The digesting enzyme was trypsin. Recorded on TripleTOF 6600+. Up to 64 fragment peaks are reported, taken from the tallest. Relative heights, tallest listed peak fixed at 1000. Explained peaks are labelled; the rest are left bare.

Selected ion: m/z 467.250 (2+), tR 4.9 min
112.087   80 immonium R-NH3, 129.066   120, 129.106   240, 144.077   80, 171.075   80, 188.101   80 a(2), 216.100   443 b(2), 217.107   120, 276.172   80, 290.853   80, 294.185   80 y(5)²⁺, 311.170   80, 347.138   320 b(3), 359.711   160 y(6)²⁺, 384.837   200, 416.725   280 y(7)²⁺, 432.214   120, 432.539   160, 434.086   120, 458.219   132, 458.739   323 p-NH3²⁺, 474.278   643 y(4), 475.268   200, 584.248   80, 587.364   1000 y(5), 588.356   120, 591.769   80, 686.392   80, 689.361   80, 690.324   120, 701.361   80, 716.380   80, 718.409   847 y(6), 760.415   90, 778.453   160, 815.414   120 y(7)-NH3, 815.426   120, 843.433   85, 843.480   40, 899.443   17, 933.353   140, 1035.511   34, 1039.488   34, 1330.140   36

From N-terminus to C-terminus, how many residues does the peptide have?
The peptide is 8 residues long.

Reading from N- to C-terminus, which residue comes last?
That is arginine (R).

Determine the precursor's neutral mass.
By the relation M = (m/z − 1.00728) × 2, M is 932.485 Da.

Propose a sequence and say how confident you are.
{"TNMLGNKR": 0.95}

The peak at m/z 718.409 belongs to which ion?
That peak, m/z 718.409, is y(6): the last 6 residues (MLGNKR), charge 1+.

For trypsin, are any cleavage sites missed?
1, located after K7.